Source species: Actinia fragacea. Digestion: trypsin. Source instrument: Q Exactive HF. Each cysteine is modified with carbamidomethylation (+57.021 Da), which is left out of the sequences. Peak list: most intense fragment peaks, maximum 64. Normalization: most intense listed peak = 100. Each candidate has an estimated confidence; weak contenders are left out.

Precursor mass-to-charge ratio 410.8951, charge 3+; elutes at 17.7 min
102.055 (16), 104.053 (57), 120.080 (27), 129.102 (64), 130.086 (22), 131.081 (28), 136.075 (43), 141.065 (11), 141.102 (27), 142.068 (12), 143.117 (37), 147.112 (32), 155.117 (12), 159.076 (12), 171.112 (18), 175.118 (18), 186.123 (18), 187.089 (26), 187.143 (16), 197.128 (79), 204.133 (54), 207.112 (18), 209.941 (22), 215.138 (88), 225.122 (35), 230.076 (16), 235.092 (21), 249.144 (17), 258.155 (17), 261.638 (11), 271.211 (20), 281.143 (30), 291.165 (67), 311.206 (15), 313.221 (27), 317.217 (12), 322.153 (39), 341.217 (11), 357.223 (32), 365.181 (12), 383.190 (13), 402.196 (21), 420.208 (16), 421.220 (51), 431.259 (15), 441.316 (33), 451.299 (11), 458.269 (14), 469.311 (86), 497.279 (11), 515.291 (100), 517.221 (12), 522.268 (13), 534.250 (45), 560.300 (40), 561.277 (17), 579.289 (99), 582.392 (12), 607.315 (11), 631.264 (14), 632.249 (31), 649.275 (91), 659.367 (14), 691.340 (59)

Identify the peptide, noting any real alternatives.
KIAVGIDNESGK (99%)

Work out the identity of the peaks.
imm. E = 102.055, y1-H2O = 129.102, y1-NH3 = 130.086, y1 = 147.112, y2-H2O = 186.123, y2 = 204.133, y3 = 291.165, b3 = 313.221, int(IAVG) = 341.217, y4-H2O = 402.196, y4 = 420.208, a5 = 441.316, b5-H2O = 451.299, b5 = 469.311, y5-NH3 = 517.221, y5 = 534.250, b6 = 582.392, y6-H2O = 631.264, y6-NH3 = 632.249, y6 = 649.275

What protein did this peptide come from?
DELTA-actitoxin-Afr1a (B9W5G6), residues 32 to 43.

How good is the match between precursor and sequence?
The theoretical value, m/z 410.8945, yields a relative error of +1.5 ppm.

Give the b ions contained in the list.
b3, b5 and b6.